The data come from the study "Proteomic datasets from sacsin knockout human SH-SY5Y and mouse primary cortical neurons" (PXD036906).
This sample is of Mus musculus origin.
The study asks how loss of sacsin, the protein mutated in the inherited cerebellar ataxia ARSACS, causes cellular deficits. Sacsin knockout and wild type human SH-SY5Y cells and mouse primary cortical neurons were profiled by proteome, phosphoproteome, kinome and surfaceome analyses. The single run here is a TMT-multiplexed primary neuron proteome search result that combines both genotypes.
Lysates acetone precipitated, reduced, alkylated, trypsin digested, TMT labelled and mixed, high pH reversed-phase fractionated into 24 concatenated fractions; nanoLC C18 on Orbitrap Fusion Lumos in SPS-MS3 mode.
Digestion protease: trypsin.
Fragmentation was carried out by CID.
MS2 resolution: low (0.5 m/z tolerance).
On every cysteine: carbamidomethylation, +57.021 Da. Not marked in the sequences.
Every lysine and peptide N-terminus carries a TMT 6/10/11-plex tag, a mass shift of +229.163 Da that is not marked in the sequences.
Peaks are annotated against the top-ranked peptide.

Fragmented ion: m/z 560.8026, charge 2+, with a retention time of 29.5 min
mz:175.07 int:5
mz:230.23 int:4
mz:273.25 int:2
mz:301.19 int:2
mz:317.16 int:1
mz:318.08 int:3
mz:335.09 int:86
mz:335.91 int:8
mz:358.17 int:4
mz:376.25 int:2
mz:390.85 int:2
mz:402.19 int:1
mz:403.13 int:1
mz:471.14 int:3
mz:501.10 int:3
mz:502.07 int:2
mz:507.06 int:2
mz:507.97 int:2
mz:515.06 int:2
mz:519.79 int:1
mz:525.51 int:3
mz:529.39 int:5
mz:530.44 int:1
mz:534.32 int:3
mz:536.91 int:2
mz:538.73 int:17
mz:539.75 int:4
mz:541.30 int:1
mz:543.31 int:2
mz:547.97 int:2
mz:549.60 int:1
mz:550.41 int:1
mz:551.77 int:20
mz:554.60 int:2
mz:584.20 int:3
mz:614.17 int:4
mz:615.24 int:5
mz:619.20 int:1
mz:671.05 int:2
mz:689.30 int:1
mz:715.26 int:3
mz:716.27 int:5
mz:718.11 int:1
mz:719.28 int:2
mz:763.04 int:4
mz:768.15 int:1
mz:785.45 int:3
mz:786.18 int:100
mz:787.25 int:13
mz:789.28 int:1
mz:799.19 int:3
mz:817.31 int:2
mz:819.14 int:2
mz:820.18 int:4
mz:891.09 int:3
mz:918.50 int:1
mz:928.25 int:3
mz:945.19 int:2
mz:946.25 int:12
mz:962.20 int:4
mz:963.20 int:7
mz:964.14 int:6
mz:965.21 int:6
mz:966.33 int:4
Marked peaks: 175.07 [y1], 318.08 [y2-NH3], 335.09 [y2], 358.17 [b1], 471.14 [b2], 551.77 [parent-H2O(2+)], 584.20 [b3], 786.18 [b5], 787.25 [b5 isotope], 928.25 [b6-H2O], 946.25 [b6]
ID: QILSDCR
Est. probability: 90%
Mods: only the fixed ones
Elemental formula: C43[13C]4H82N13[15N]O15S
Mass error: -0.3 ppm
Intensity explained: 62%
Bonds covered: 5 of 6
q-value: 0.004
Protein match: Endoribonuclease Dicer (Dicer1, Q8R418)
Location: 301-307
Precursor neutral mass: 1119.591 Da